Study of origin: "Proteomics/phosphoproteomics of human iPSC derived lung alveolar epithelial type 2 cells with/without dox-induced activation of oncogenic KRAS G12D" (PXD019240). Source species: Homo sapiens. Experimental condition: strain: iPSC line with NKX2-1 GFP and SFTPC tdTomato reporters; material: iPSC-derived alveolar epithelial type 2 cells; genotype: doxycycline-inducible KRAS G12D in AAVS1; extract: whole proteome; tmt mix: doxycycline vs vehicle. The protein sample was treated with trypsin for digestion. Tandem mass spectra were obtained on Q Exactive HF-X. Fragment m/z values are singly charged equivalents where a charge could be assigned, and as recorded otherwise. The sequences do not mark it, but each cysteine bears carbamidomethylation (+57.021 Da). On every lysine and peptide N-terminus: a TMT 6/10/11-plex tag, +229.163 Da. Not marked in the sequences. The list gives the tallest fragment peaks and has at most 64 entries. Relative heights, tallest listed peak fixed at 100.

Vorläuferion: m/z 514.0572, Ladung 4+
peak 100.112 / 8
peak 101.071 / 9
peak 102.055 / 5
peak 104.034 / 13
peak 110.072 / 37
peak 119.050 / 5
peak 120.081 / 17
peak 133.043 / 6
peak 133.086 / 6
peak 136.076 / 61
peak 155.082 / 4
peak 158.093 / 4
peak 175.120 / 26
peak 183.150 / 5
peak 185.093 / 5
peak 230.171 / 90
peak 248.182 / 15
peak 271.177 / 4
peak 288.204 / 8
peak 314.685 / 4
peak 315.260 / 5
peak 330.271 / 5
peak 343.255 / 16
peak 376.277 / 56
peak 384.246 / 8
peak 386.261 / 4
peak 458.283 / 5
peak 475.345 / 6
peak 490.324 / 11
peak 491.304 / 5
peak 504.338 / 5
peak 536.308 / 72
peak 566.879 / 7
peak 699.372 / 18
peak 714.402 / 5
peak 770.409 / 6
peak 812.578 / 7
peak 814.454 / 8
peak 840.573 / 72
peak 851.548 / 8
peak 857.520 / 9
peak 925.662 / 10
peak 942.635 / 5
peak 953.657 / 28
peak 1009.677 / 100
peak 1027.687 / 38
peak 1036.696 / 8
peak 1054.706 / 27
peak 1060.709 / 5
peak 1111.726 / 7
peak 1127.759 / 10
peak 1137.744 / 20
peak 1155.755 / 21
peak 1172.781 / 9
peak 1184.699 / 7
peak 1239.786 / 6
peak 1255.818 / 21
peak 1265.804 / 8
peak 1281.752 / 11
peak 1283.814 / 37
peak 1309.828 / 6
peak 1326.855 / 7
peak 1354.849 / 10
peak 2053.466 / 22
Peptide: PGVKLTTQAYCK
P(correct): 0.99
Chemical formula: C84[13C]12H160N19[15N]3O24S | Theoretical neutral mass: 2052.2010 Da | Intensity explained: 56% | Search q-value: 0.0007 | Protein: ER membrane protein complex subunit 8 (EMC8, O43402) | Location: 2-13 | Observed mass: 2052.200 Da | Residues the ladder does not order: P1-G2, V3-K4
Fragment ions:
peak 100.112 / 8 n/a
peak 101.071 / 9 immonium Q
peak 102.055 / 5 n/a
peak 104.034 / 13 n/a
peak 110.072 / 37 n/a
peak 119.050 / 5 n/a
peak 120.081 / 17 n/a
peak 133.043 / 6 immonium C(cam)
peak 133.086 / 6 n/a
peak 136.076 / 61 immonium Y
peak 155.082 / 4 n/a
peak 158.093 / 4 n/a
peak 175.120 / 26 n/a
peak 183.150 / 5 n/a
peak 185.093 / 5 n/a
peak 230.171 / 90 whole tag
peak 248.182 / 15 n/a
peak 271.177 / 4 n/a
peak 288.204 / 8 n/a
peak 314.685 / 4 n/a
peak 315.260 / 5 n/a
peak 330.271 / 5 n/a
peak 343.255 / 16 n/a
peak 376.277 / 56 y1
peak 384.246 / 8 b2
peak 386.261 / 4 n/a
peak 458.283 / 5 n/a
peak 475.345 / 6 n/a
peak 490.324 / 11 n/a
peak 491.304 / 5 n/a
peak 504.338 / 5 n/a
peak 536.308 / 72 y2
peak 566.879 / 7 n/a
peak 699.372 / 18 y3
peak 714.402 / 5 n/a
peak 770.409 / 6 y4
peak 812.578 / 7 a4
peak 814.454 / 8 n/a
peak 840.573 / 72 b4
peak 851.548 / 8 n/a
peak 857.520 / 9 n/a
peak 925.662 / 10 a5
peak 942.635 / 5 n/a
peak 953.657 / 28 b5
peak 1009.677 / 100 n/a
peak 1027.687 / 38 n/a
peak 1036.696 / 8 b6-H2O
peak 1054.706 / 27 b6
peak 1060.709 / 5 n/a
peak 1111.726 / 7 n/a
peak 1127.759 / 10 a7
peak 1137.744 / 20 b7-H2O
peak 1155.755 / 21 b7
peak 1172.781 / 9 n/a
peak 1184.699 / 7 n/a
peak 1239.786 / 6 n/a
peak 1255.818 / 21 a8
peak 1265.804 / 8 b8-H2O
peak 1281.752 / 11 n/a
peak 1283.814 / 37 b8
peak 1309.828 / 6 n/a
peak 1326.855 / 7 a9
peak 1354.849 / 10 b9
peak 2053.466 / 22 n/a